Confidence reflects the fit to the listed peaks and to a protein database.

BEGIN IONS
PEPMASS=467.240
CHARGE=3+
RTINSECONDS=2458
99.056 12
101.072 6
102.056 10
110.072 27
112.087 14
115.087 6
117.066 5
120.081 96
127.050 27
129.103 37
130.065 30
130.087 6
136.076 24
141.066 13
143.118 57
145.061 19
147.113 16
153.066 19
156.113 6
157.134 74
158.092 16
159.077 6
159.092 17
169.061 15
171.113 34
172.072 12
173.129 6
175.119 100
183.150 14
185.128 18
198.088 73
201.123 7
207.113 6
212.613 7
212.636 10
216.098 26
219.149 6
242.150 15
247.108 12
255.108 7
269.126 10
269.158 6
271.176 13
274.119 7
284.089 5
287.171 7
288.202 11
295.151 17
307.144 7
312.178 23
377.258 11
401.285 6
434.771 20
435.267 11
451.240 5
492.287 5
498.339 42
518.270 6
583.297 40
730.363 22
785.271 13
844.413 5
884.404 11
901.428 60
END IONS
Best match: GASVAIGNFDGVHR
Match confidence: 0.98
Molecular formula: C60H94N20O19
Theoretical neutral mass: 1398.7004 Da
Share of listed intensity explained: 61%
Backbone bonds with an ion: 7 of 13
Protein match: Riboflavin biosynthesis protein (HYPDE_36628, N0B9V6)
Residues: 16-29
Observed mass: 1398.698 Da
Stretches of unproven order: G1-S3, V4-I6, D10-V12
Annotation:
101.072 → a2
110.072 → immonium H
112.087 → immonium R-NH3
120.081 → immonium F
141.066 → int(AS-H2O)
143.118 → int(VA-CO)
157.134 → int(AI-CO)
158.092 → y1-NH3
159.077 → int(AS)
171.113 → int(VA)
172.072 → int(GN)
175.119 → y1
185.128 → int(AI)
198.088 → b3-H2O
216.098 → b3
242.150 → int(AIG)
295.151 → y2-NH3
312.178 → y2
451.240 → y4-NH3
583.297 → y5
730.363 → y6
844.413 → y7
884.404 → y8-NH3
901.428 → y8

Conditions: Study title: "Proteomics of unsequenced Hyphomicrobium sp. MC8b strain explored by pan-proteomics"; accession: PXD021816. Sample from Hyphomicrobium sp. MC8b. Sample conditions: strain: MC8b; material: cells; medium: mineral minimal medium; time: exponential phase; genome: PRJEB40967. Proteins were proteolysed with trypsin. These spectra were measured on Q Exactive HF.